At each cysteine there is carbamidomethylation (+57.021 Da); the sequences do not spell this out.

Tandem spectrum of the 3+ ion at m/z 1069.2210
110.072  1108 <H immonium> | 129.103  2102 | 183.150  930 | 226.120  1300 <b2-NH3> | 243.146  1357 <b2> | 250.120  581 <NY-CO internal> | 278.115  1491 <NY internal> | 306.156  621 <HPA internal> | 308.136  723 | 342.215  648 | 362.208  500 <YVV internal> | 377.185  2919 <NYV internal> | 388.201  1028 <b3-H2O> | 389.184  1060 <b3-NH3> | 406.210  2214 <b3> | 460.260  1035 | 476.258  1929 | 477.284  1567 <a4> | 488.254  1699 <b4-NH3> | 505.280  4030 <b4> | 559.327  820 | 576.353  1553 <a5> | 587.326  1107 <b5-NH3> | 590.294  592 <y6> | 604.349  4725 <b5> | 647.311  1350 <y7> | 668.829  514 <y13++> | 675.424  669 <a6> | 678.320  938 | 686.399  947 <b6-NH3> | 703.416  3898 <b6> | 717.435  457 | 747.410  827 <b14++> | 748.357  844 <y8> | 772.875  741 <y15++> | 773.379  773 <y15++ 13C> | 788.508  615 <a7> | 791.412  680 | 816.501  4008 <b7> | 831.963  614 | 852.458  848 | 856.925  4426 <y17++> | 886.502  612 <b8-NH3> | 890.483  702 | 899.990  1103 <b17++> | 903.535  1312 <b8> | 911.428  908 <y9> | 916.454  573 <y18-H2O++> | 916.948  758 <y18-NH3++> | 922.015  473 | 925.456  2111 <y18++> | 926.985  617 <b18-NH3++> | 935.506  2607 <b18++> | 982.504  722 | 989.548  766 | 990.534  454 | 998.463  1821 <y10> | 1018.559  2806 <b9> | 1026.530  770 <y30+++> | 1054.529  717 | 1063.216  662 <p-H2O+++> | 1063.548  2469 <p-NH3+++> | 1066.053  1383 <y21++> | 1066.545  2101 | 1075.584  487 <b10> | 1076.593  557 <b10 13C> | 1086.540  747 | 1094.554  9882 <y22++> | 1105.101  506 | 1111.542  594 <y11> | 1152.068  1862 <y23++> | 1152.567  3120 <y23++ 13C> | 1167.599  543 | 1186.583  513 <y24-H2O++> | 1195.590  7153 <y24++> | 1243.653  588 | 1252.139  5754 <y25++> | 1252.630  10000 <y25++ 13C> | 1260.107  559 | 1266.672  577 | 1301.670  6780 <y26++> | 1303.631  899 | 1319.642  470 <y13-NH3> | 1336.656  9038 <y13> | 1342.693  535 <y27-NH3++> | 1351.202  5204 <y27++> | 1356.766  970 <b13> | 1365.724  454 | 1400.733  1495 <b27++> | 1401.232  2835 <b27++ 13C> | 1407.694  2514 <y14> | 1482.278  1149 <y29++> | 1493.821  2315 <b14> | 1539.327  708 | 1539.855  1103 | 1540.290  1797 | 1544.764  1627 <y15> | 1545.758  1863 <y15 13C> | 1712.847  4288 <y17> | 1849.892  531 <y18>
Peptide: KNYVVVLSDGPALHPAHAPQISYTGPSSSGR
Confidence: confident
Molecular formula: C142H221N41O44
Theoretical neutral mass: 3204.6316 Da
Intensity explained: 85%
Backbone bonds with an ion: 22 of 30
Organism: Homo sapiens
Residues whose order the peaks leave open: P11-L13, P15-A16, P19-Q20, P26-S27, S28-R31

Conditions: The analysed material came from Homo sapiens. Peptide fragmentation: HCD.